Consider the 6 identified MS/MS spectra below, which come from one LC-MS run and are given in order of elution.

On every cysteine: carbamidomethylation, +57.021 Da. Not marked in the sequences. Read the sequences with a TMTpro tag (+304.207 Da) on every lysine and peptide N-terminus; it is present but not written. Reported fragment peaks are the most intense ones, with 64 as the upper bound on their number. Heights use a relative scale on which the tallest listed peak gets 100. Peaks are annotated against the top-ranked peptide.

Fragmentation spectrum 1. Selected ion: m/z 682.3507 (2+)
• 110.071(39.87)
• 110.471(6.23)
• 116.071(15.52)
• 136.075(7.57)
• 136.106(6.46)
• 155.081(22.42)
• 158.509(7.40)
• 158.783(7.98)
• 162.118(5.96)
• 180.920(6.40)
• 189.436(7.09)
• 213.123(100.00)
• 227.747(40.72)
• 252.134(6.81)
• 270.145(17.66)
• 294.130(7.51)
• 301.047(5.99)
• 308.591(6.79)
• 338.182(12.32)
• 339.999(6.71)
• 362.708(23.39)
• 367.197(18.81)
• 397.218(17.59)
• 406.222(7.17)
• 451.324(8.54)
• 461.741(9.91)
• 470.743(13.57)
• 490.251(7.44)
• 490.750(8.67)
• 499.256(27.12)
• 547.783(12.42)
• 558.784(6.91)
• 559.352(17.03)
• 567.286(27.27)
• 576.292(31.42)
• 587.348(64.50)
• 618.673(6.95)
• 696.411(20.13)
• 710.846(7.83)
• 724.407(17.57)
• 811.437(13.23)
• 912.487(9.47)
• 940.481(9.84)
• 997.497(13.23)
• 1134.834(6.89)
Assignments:
110.071	Imm-H
116.071	y1
155.081	internal-GP
213.123	y2
252.134	y3-18
270.145	y3
367.197	y4
397.218	b6-18^2
406.222	b6^2
461.741	b7-18^2
470.743	b7^2
490.251	b8-18^2
490.750	b8-18^2 iso1
499.256	b8^2
547.783	b9^2
559.352	a4
567.286	b10-18^2
576.292	b10^2
587.348	b4
696.411	a5
724.407	b5
811.437	b6
912.487	a7
940.481	b7
997.497	b8
Plausible peptides:
#1 GGPAHSEGPGPP (almost certain)

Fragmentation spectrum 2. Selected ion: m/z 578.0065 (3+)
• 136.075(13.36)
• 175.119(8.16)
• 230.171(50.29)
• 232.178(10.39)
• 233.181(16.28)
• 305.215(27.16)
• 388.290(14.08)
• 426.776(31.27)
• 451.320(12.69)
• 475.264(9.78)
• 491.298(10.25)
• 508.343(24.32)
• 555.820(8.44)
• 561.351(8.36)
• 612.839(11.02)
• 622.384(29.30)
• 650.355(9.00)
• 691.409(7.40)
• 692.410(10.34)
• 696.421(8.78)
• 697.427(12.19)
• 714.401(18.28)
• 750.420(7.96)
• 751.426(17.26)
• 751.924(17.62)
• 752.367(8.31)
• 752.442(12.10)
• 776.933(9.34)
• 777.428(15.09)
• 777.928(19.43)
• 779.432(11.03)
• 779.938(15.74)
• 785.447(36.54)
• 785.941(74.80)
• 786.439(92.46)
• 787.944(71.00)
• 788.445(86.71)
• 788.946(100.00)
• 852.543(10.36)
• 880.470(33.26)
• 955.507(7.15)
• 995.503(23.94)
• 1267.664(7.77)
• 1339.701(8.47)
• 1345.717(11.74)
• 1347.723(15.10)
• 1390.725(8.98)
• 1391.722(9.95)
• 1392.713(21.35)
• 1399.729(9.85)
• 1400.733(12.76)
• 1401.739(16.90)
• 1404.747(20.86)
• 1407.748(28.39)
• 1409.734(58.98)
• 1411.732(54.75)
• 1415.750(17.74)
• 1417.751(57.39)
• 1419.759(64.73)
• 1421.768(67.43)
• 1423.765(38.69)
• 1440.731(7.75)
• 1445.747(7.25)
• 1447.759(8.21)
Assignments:
305.215	intact tag
426.776	b2^2
451.320	y1
491.298	b3^2
508.343	y2
555.820	b4^2
612.839	b5^2
622.384	y3
751.426	y4
852.543	b2
880.470	y5
995.503	y6
Plausible peptides:
#1 KDEENGK (highly likely)

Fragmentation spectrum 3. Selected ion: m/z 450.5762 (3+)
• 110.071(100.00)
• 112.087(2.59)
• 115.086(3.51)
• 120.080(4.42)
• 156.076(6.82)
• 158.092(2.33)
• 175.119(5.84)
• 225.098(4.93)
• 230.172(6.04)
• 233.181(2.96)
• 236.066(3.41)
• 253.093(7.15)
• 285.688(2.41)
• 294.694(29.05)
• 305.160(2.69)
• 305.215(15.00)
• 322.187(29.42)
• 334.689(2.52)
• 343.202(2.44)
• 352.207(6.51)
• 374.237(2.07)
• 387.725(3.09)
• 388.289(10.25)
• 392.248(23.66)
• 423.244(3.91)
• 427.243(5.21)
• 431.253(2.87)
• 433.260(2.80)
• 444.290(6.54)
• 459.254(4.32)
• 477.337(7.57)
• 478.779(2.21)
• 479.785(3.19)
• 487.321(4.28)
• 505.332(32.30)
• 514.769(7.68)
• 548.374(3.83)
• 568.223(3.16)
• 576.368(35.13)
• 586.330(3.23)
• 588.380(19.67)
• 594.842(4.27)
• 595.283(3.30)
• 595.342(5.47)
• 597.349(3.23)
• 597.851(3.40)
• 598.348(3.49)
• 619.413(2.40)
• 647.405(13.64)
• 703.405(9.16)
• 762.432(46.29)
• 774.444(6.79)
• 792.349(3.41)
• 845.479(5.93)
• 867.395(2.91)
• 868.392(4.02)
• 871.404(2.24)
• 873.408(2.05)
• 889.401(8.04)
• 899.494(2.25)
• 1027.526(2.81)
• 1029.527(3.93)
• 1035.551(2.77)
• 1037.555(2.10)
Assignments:
112.087	Imm-R-17
120.080	Imm-F
158.092	y1-17
175.119	y1
305.160	y2-17
305.215	intact tag
322.187	y2
514.769	b6^2
792.349	y6
889.401	y7
Plausible peptides:
#1 RPPEEDFR (highly likely)

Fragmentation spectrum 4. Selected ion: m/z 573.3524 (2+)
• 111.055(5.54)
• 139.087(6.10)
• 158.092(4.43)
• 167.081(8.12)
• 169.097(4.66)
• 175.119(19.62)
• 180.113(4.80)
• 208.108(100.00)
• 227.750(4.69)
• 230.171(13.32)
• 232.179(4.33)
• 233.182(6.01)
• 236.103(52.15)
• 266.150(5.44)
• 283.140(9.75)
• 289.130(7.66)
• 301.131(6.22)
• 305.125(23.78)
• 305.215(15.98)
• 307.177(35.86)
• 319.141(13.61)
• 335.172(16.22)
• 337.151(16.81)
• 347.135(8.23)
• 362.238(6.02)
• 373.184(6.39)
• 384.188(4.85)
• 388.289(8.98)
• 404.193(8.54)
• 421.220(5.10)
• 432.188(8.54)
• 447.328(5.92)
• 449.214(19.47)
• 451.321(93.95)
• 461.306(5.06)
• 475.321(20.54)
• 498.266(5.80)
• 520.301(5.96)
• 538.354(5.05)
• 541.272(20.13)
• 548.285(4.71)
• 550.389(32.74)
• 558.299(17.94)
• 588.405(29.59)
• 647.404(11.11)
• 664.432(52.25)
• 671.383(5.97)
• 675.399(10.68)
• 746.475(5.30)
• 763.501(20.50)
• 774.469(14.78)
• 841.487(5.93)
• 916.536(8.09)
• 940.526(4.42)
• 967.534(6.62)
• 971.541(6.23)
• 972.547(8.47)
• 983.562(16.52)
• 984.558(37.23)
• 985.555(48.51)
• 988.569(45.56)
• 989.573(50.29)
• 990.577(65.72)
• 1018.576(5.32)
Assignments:
158.092	y1-17
175.119	y1
305.215	intact tag
362.238	b1
373.184	y3-17
447.328	a2
475.321	b2
541.272	y5-17
558.299	y5
588.405	b3
671.383	y6
Plausible peptides:
#1 GIIPANTR (highly likely)

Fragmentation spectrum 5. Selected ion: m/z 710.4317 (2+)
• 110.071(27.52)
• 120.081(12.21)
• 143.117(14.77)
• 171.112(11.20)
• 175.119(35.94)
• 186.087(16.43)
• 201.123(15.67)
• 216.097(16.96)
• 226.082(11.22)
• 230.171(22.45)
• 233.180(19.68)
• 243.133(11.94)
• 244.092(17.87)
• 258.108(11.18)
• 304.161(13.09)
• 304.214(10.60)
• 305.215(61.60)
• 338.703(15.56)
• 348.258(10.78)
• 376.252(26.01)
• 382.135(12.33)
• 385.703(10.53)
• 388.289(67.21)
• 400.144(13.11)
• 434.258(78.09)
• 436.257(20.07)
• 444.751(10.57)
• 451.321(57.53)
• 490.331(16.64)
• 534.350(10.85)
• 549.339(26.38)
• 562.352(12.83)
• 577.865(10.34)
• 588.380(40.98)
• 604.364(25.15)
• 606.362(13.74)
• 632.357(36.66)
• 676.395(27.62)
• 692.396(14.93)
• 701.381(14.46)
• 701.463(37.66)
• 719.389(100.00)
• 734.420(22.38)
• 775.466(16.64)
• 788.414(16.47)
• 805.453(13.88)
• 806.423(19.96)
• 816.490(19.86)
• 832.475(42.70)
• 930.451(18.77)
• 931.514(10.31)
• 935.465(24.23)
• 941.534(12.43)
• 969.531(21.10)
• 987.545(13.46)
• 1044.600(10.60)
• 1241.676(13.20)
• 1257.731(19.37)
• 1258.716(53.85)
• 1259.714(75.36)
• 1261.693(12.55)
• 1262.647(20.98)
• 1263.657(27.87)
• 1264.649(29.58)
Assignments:
110.071	Imm-H
305.215	intact tag
348.258	a1
376.252	b1
451.321	y1
588.380	y2
604.364	b3
701.381	b4-18
701.463	y3
719.389	b4
816.490	y4
832.475	b5
931.514	y5
941.534	a6
969.531	b6
1044.600	y6
Plausible peptides:
#1 ALDDLHK (highly likely)

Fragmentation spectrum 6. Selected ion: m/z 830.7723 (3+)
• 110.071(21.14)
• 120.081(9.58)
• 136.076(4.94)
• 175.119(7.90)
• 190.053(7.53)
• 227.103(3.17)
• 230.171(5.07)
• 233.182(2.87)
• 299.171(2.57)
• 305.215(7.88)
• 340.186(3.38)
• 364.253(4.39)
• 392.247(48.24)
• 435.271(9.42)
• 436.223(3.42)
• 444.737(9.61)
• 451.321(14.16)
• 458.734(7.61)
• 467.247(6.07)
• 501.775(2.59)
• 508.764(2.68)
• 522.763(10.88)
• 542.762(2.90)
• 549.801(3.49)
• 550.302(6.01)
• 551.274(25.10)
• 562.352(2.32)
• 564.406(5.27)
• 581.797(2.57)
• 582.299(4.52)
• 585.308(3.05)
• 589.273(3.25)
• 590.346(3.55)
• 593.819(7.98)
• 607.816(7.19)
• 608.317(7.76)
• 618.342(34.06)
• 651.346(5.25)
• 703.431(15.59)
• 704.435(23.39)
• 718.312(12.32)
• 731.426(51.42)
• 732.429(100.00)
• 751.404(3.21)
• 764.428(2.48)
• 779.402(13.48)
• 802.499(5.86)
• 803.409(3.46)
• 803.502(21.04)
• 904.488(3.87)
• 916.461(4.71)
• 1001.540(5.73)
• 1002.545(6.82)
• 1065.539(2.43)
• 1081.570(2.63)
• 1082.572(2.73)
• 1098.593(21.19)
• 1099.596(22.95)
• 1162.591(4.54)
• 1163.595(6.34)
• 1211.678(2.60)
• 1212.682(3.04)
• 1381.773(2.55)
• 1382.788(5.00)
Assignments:
110.071	Imm-H
120.081	Imm-F
175.119	y1
305.215	intact tag
364.253	a1
392.247	b1
508.764	y8^2
550.302	b8^2
562.352	b3
582.299	y9^2
607.816	b9^2
608.317	b9^2 iso1
904.488	b14-18^2
1099.596	b8
1163.595	y9
Plausible peptides:
#1 SVAHVTEADLFHTIETLM(ox)R (highly likely)

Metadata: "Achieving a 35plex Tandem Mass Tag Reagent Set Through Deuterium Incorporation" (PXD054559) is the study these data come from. The biological source of the sample is Homo sapiens. Conditions of this sample: material: cells. The sample was digested using trypsin. Fragmentation was carried out by HCD.